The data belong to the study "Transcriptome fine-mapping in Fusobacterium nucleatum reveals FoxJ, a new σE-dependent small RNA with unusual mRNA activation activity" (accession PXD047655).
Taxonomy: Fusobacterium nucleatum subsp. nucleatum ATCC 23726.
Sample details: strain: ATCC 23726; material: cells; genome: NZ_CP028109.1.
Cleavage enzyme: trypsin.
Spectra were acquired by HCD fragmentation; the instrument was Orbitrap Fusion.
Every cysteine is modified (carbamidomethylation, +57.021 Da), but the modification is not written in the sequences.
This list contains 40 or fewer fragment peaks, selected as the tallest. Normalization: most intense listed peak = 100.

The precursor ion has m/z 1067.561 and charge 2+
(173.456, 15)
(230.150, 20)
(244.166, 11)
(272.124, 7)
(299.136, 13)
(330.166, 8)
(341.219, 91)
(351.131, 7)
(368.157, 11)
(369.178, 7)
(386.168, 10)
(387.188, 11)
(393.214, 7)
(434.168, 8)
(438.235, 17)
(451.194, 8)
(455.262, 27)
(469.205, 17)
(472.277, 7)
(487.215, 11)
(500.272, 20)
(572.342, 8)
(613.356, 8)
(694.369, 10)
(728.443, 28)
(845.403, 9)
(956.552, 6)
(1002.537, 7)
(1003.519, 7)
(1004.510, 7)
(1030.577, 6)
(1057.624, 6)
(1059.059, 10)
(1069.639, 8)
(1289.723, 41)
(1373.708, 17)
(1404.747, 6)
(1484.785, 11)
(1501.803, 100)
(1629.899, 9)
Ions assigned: y13+ at 1501.803 | y11+ at 1289.723 | y6+ at 728.443 | int(TK) at 230.150 | b4-H2O+ at 299.136 | b6-H2O+ at 487.215 | y13-NH3+ at 1484.785 | y12-NH3++ at 694.369 | b5-H2O+ at 386.168 | precursor-NH3++ at 1059.059 | b9+ at 845.403 | y14+ at 1629.899 | y9+ at 1069.639 | y5+ at 572.342 | y8+ at 956.552 | y12+ at 1404.747
Candidate: GGTTSTKPDGYLLDRPSQLK (90%)
Modified residues: none | Chemical formula: C92H152N26O32 | Bonds covered: 8 of 19 | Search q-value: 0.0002 | Protein match: Organic solvent tolerance protein OstA (HMPREF0397_0253, D5RAL8) | Location: 1146-1165 | Neutral mass: 2133.107 Da | Stretches of unproven order: G1-T6, G10-Y11, L13-D14, P16-K20